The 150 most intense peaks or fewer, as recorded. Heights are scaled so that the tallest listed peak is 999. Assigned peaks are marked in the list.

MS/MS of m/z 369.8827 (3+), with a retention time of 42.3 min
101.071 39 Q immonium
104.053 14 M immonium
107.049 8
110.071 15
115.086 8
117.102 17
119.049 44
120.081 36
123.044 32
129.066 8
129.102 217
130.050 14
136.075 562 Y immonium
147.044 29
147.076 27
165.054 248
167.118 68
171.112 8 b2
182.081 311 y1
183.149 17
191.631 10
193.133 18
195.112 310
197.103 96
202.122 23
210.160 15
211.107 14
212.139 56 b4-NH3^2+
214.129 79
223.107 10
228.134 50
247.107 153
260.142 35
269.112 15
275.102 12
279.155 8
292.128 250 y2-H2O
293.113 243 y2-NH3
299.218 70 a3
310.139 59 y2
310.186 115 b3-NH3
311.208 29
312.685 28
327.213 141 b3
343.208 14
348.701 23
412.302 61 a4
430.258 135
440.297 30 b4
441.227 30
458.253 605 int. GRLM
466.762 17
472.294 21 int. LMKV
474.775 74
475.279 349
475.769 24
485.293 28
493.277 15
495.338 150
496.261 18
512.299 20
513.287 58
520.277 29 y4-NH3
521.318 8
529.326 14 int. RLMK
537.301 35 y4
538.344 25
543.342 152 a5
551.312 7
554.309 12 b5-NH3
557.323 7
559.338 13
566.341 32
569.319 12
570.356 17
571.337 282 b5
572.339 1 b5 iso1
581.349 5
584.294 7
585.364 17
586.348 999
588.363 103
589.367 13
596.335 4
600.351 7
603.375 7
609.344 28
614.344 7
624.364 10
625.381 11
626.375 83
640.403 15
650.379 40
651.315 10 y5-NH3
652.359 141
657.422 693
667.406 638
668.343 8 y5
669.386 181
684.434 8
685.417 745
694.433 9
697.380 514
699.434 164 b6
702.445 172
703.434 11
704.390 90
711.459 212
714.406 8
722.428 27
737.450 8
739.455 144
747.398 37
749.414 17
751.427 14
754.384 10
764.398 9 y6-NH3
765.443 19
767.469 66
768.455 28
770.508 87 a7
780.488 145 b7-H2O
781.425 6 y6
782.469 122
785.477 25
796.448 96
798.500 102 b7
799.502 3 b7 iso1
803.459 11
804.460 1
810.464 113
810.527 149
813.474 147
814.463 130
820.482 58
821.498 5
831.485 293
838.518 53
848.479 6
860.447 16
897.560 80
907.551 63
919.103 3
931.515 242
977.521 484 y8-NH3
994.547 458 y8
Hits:
#1 LGRLMKVQY	0.99
Calculated monoisotopic mass: 1106.6270 Da
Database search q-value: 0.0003
Observed mass: 1106.626 Da
Order not shown by the fragments: none
Probably co-isolated: RARELLVSY, charge 3, m/z 369.55; its peaks: y2 269.112, b4 513.287, b5 626.375, b6 739.455, b7 838.518

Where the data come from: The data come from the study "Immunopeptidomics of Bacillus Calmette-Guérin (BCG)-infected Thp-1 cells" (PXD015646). Sample conditions: organism: Homo sapiens infected with Mycobacterium bovis BCG; strain: THP-1; material: macrophage-like cells (PMA-differentiated); treatment: infection with BCG-GFP; extract: HLA class I-bound peptides (W6/32 immunoprecipitation); fraction: pooled odd HPLC fractions. Prep note: protease digestion skipped. Instrument for these spectra: Orbitrap Fusion Lumos.